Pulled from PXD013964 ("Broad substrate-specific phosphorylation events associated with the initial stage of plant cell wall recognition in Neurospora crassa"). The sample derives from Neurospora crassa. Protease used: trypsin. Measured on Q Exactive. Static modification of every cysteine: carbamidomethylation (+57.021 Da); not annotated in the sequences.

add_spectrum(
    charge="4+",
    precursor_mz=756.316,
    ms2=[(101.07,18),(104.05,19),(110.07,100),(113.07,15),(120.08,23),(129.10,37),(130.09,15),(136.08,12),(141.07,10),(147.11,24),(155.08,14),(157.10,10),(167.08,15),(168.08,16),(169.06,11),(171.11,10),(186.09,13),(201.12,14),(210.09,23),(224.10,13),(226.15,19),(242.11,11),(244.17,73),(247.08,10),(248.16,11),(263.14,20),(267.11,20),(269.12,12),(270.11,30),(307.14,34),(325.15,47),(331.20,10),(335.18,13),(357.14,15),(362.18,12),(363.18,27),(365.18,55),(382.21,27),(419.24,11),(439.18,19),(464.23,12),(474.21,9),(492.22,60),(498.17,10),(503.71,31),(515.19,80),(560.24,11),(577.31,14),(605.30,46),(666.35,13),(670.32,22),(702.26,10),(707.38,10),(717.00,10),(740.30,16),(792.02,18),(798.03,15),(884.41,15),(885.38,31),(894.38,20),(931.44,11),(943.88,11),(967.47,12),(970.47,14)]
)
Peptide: QGT(+79.97)MDPGAHELPGSDTEDHYSDAISSPK
P(correct): 65%
Other candidates: QGTMDPGAHELPGS(+79.97)DTEDHYSDAISSPK (confidence 15%); QGTMDPGAHELPGSDT(+79.97)EDHYSDAISSPK (confidence 5%); something unlisted (confidence 15%)
Taxon: Neurospora crassa; Measured neutral mass: 3021.235 Da
What each peak is (best match): 101.07 (a1), 104.05 (immonium M), 110.07 (immonium H), 129.10 (y1-H2O), 130.09 (y1-NH3), 136.08 (immonium Y), 147.11 (y1), 157.10 (y3-H2O^2+), 168.08 (b2-H2O), 169.06 (b2-NH3), 186.09 (b2), 224.10 (int PGS-H2O), 226.15 (y2-H2O), 242.11 (int PGS), 244.17 (y2), 269.12 (b3-H3PO4), 270.11 (int DPG), 331.20 (y3), 357.14 (int PGSD), 363.18 (int PGAH), 439.18 (b9-H3PO4^2+), 492.22 (int PGAHE), 503.71 (b10-H3PO4^2+), 515.19 (b5-H3PO4), 560.24 (b11-H3PO4^2+), 605.30 (int PGAHEL), 740.30 (b8-H3PO4), 894.38 (y17-H2O^2+), 967.47 (y9)